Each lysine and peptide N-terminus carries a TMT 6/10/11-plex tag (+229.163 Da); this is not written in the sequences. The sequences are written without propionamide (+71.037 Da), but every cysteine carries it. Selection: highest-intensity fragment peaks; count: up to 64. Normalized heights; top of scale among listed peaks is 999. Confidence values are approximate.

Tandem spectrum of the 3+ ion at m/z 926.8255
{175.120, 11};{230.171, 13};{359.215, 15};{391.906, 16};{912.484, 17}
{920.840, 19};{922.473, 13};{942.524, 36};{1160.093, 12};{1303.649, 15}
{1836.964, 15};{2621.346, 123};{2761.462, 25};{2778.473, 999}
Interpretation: ETATLNCQSSGSKPAAQLTWR [toss-up]
Precursor neutral mass: 2777.455 Da
Peak labels: y1 (175.12) | y8 (942.52) | b1 (359.22) | b13 (1836.96) | precursor (2778.47) | whole tag (230.17)

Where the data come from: Organism of origin: Mus musculus. Digestion: trypsin. Which instrument? LTQ Orbitrap Velos. Fragment m/z values are singly charged equivalents where a charge could be assigned, and as recorded otherwise.